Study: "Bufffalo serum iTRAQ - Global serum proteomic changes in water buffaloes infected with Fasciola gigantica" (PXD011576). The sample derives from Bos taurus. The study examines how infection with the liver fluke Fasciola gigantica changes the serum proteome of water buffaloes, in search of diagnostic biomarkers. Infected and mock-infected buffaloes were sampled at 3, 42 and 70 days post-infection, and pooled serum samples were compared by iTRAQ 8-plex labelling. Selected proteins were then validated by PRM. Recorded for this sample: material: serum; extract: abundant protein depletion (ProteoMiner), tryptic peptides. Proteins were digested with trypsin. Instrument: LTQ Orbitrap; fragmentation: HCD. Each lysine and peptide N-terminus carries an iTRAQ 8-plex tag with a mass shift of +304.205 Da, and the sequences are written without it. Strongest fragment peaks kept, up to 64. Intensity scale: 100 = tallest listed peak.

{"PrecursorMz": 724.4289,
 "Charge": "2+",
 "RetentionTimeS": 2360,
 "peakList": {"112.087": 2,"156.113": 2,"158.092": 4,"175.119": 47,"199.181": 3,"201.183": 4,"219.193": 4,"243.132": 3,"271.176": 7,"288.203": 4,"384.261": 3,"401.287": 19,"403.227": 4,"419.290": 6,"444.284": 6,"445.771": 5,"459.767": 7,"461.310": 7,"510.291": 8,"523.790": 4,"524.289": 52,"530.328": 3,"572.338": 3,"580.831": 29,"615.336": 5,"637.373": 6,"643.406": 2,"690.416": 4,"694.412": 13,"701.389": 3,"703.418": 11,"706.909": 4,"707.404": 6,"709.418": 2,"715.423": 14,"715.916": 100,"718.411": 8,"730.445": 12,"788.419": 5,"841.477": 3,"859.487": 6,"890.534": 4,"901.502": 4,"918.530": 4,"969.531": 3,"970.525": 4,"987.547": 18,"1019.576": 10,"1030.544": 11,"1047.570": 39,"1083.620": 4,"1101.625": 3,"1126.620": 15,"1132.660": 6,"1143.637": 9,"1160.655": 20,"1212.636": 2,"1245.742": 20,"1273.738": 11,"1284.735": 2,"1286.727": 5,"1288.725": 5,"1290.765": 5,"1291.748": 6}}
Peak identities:
* 112.09 = immonium R-NH3
* 158.09 = y1-NH3
* 175.12 = y1
* 243.13 = internal-LE
* 271.18 = y2-NH3
* 288.20 = y2
* 384.26 = y3-NH3
* 401.29 = y3
* 403.23 = b4++
* 459.77 = b5++
* 461.31 = b1
* 524.29 = b6++
* 530.33 = y4
* 572.34 = b2-NH3
* 580.83 = b7++
* 637.37 = b8++
* 643.41 = y5
* 690.42 = a3
* 701.39 = b3-NH3
* 715.42 = prec-H2O++
* 715.92 = prec-NH3++
* 718.41 = b3
* 730.45 = y6
* 788.42 = b4-NH3
* 841.48 = y7-H2O
* 859.49 = y7
* 890.53 = a5
* 901.50 = b5-NH3
* 918.53 = b5
* 969.53 = y8-H2O
* 970.53 = y8-NH3
* 987.55 = y8
* 1019.58 = a6
* 1030.54 = b6-NH3
* 1047.57 = b6
* 1132.66 = a7
* 1143.64 = b7-NH3
* 1160.66 = b7
* 1245.74 = a8
* 1273.74 = b8
Plausible peptides:
  RQESLELIR [secure, 99%]
Elemental formula: C55[13C]7H110N19[15N]O19; Theoretical neutral mass: 1446.8461 Da; Share of listed intensity explained: 80%; Backbone bonds with an ion: 8 of 8; Precursor neutral mass: 1446.843 Da